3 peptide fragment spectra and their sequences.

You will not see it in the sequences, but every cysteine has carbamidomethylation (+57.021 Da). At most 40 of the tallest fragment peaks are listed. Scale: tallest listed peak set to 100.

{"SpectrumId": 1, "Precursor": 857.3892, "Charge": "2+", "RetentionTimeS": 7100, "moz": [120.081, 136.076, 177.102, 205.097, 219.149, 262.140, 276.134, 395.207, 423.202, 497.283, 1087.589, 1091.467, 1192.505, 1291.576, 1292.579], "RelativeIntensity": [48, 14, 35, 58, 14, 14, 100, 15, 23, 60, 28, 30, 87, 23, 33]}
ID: GFAFVTFDDHDTVDK (highly likely, 90%)
Chemical formula: C78H108N18O26 | Calculated mass: 1712.7682 Da
Explained peaks:
m/z 276.134: b_3
m/z 1192.505: y_10
m/z 205.097: b_2
m/z 120.081: imm F
m/z 177.102: a_2
m/z 1292.579: y_11 iso1
m/z 1091.467: y_9
m/z 423.202: b_4
m/z 1291.576: y_11
m/z 395.207: a_4
m/z 262.140: y_2

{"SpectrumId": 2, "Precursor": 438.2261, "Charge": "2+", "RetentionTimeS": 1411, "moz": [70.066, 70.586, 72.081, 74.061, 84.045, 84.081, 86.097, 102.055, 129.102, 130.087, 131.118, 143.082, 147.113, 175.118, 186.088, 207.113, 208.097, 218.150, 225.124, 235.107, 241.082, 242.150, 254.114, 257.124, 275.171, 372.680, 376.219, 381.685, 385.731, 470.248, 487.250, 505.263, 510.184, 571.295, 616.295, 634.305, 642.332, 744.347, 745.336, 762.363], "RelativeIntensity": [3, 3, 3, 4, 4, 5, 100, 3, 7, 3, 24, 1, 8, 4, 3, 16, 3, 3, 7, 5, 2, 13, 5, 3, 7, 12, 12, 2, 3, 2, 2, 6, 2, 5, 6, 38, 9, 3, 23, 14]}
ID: LQEETGAK (almost certain, 99%)
Chemical formula: C36H62N10O15 | Calculated mass: 874.4396 Da
Explained peaks:
m/z 86.097: imm L/I
m/z 634.305: y_6
m/z 745.336: y_7-NH3
m/z 762.363: y_7
m/z 242.150: b_2
m/z 372.680: y_7-H2O++
m/z 376.219: y_4
m/z 147.113: y_1
m/z 129.102: y_1-H2O
m/z 275.171: y_3
m/z 225.124: b_2-NH3
m/z 505.263: y_5
m/z 616.295: y_6-H2O
m/z 84.081: imm K-NH3
m/z 84.045: imm E-H2O
m/z 74.061: imm T
m/z 130.087: y_1-NH3
m/z 218.150: y_2
m/z 744.347: y_7-H2O
m/z 102.055: imm E
m/z 487.250: y_5-H2O
m/z 381.685: y_7++

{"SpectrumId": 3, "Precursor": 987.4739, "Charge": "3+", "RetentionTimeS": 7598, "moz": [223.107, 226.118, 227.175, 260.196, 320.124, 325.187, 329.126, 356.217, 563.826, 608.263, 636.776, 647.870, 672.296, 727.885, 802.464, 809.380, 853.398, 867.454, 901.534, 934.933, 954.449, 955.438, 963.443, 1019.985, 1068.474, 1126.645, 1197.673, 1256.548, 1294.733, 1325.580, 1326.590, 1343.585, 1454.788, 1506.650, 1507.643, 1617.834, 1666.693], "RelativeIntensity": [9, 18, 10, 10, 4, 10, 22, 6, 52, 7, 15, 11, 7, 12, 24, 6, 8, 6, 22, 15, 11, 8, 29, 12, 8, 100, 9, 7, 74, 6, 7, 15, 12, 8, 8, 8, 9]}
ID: LLEGDGGPNTGGM[+15.9949]GAYCPAPQVSNDLLLK (highly likely, 90%)
Chemical formula: C126H202N34O44S2 | Calculated mass: 2959.4056 Da
Explained peaks:
m/z 1126.645: y_10
m/z 1294.733: y_12
m/z 563.826: y_10++
m/z 802.464: y_7
m/z 329.126: CPA internal
m/z 901.534: y_8
m/z 226.118: PQ internal
m/z 1343.585: b_15
m/z 727.885: y_13++
m/z 647.870: y_12++
m/z 954.449: b_10
m/z 325.187: PQV internal
m/z 227.175: b_2
m/z 260.196: y_2
m/z 1666.693: b_17
m/z 1197.673: y_11
m/z 1507.643: b_16 iso1
m/z 1506.650: b_16
m/z 1617.834: y_14
m/z 853.398: b_9
m/z 1326.590: b_15-H2O iso1
m/z 356.217: b_3
m/z 1325.580: b_15-H2O

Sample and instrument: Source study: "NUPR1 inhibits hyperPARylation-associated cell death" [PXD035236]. The origin of the sample is Homo sapiens. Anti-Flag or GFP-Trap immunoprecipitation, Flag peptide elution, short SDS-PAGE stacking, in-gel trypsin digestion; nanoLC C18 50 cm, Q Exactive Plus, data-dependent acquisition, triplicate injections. Proteins were subjected to digestion with trypsin. Which instrument and fragmentation? Q Exactive Plus and HCD.